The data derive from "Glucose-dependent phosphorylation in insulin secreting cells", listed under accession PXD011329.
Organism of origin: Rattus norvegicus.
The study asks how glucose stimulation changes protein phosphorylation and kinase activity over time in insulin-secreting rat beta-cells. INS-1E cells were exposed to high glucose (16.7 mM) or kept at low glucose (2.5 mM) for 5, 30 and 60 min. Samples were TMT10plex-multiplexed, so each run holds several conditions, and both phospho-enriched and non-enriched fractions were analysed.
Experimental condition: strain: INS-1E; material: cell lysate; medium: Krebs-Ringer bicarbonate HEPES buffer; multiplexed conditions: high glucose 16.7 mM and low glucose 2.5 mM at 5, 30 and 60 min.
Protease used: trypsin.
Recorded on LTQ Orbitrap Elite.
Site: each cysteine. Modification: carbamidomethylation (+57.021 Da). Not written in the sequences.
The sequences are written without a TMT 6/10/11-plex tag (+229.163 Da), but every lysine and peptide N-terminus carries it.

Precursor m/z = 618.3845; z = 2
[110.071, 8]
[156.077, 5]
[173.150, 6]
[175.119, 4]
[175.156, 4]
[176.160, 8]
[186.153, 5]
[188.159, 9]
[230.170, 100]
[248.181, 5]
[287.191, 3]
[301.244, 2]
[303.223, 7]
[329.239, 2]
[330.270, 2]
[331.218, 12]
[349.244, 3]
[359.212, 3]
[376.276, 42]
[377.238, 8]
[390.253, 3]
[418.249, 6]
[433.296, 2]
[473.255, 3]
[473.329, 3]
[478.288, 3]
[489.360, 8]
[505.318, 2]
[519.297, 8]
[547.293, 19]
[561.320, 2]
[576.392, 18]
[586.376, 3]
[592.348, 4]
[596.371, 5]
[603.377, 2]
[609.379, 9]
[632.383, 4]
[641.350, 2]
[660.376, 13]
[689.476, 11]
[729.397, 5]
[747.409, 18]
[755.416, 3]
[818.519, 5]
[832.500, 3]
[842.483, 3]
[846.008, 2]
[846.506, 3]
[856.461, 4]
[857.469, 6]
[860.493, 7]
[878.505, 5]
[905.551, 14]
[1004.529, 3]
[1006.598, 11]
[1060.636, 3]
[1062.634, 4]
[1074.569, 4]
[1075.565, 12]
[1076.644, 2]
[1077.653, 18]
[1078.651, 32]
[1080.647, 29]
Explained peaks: 230.170 is whole tag, 376.276 is y1, 547.293 is b3, 747.409 is b5, 576.392 is y3, 905.551 is y6, 660.376 is b4, 331.218 is b1, 689.476 is y4, 609.379 is prec-H2O(2+), 489.360 is y2, 519.297 is a3, 860.493 is b6, 303.223 is a1, 418.249 is b2, 818.519 is y5, 729.397 is b5-H2O, 632.383 is a4, 842.483 is b6-H2O, 832.500 is a6, 390.253 is a2
Top candidate: TSELSIK
Probability: 99%
Molecular formula: C49[13C]8H100N10[15N]2O17; Theoretical neutral mass: 1234.7538 Da; Precursor mass error: +0.5 ppm; Intensity explained: 55%; Bond coverage: 6 of 6; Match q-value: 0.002; Protein match: Vitamin D-binding protein (Gc, P04276); Location: 88-94